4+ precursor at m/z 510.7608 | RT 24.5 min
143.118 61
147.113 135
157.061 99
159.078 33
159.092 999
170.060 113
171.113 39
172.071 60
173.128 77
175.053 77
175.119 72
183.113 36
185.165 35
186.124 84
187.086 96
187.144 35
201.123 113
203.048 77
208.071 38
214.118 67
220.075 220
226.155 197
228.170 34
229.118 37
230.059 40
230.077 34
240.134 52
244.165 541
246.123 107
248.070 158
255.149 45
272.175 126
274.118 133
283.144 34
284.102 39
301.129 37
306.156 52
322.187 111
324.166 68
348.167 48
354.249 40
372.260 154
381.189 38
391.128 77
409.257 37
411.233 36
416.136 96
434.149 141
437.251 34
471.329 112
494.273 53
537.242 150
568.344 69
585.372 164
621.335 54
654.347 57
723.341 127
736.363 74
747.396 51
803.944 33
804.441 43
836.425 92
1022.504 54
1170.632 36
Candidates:
1. C[Carbamidomethyl]SWISVHGLNDWNVKPK: almost certain
PTMs: carbamidomethylation on C1; Chemical formula: C92H138N26O25S; Calculated mass: 2039.0047 Da; Share of listed intensity explained: 68%; Bond coverage: 10 of 16; Measured neutral mass: 2039.014 Da; Stretches of unproven order: C1-S2, S5-V6, G8-W12
Annotated peaks:
143.118 61 int. GL-CO
147.113 135 y(1)+
157.061 99 ?
159.078 33 ?
159.092 999 imm(W)
170.060 113 ?
171.113 39 int. GL
172.071 60 ?
173.128 77 int. IS-CO
175.053 77 ?
175.119 72 ?
183.113 36 int. IS-H2O
185.165 35 ?
186.124 84 int. NV-CO
187.086 96 ?
187.144 35 ?
201.123 113 int. IS
203.048 77 ?
208.071 38 ?
214.118 67 int. NV
220.075 220 a(2)+
226.155 197 y(2)-H2O+
228.170 34 int. VK
229.118 37 ?
230.059 40 b(2)-H2O+
230.077 34 int. ND
240.134 52 ?
244.165 541 y(2)+
246.123 107 int. SW-CO
248.070 158 b(2)+
255.149 45 ?
272.175 126 ?
274.118 133 int. SW
283.144 34 ?
284.102 39 ?
301.129 37 int. WN
306.156 52 int. SVH-H2O
322.187 111 ?
324.166 68 int. SVH
348.167 48 ?
354.249 40 y(3)-H2O+
372.260 154 y(3)+
381.189 38 int. SVHG
391.128 77 ?
409.257 37 ?
411.233 36 ?
416.136 96 b(3)-H2O+
434.149 141 b(3)+
437.251 34 int. ISVH
471.329 112 y(4)+
494.273 53 ?
537.242 150 ?
568.344 69 y(5)-NH3+
585.372 164 y(5)+
621.335 54 ?
654.347 57 y(11)++
723.341 127 ?
736.363 74 ?
747.396 51 y(13)++
803.944 33 y(14)++
804.441 43 y(14)++ isotope
836.425 92 ?
1022.504 54 ?
1170.632 36 y(10)+

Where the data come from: The digestion used trypsin. Tandem mass spectra were obtained on Q Exactive by means of HCD fragmentation.